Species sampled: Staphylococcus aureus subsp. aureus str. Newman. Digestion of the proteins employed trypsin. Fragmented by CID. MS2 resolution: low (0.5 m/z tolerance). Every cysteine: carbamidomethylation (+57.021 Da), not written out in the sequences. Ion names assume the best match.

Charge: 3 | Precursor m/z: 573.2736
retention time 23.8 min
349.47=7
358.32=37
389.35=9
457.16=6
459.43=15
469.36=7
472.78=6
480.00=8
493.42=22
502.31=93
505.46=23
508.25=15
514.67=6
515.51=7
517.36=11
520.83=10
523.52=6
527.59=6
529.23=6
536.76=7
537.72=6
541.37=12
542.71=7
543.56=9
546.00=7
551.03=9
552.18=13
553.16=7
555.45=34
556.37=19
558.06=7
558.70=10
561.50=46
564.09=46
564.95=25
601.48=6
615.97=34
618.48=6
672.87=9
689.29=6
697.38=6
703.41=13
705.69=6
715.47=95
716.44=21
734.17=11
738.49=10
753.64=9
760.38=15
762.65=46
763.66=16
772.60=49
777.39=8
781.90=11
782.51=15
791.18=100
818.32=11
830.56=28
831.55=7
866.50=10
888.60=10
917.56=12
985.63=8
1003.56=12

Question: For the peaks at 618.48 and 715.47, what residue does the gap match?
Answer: Observed 96.99, residue mass 97.05, matched to proline (P).

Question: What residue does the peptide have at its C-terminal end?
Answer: Residue: arginine (R).

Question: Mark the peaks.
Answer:
mz,ion
358.32,y6++
389.35,y3
469.36,b5
480.00,y8++
493.42,b10-H2O++
502.31,b10++
508.25,y9++
517.36,y4
551.03,b11++
552.18,y10++
618.48,y5
703.41,b7
715.47,y6
716.44,y6 M+1
734.17,y13++
753.64,y14-H2O++
760.38,b8
762.65,y14++
772.60,b15++
791.18,y15++
830.56,y7
831.55,y7 M+1
888.60,b9
1003.56,b10

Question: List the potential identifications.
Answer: HGGGCFSGKDPTKVDR
Reliability: high